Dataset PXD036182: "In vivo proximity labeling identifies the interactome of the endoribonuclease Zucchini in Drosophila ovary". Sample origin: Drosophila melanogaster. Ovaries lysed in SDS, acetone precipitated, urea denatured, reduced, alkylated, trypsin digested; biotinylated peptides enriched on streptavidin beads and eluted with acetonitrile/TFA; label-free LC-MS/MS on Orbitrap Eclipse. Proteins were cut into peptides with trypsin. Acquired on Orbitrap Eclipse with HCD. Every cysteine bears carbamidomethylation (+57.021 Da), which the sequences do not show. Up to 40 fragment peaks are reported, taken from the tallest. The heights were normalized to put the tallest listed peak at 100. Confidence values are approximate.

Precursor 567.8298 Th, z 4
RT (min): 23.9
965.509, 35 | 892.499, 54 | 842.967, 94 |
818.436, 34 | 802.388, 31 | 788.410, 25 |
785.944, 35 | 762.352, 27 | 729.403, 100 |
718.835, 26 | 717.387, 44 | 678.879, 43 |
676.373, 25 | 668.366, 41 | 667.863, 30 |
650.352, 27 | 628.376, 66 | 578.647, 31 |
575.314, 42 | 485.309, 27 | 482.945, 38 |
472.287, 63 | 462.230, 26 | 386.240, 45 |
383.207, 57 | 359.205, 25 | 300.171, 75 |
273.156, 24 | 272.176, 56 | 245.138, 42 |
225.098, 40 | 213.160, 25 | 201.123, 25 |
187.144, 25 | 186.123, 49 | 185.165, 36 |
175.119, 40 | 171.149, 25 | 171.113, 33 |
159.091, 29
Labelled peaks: 175.119 y1 +R; 272.176 y2 +P; 359.205 y3 +S; 472.287 y4 +I; 628.376 y6 +GV; 788.410 y7 +C; 678.879 y12²⁺; 729.403 y13²⁺ +T; 785.944 y14²⁺ +L; 842.967 y15²⁺ +N; 892.499 y16²⁺ +V; 273.156 b3 +SGK; 386.240 b4 +I; 485.309 b5 +V; 185.165 int. IV-CO; 186.123 int. GK; 201.123 int. IS; 213.160 int. IV
Top candidate: SGKIVVNLTGRLNKCGVISPR - 99%
PTMs: only the fixed ones
Calculated mass: 2267.2896 Da
Error: +0.2 ppm
Share of listed intensity explained: 52%
Bond coverage: 13 of 20
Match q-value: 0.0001
Organism: Drosophila melanogaster
Observed mass: 2267.290 Da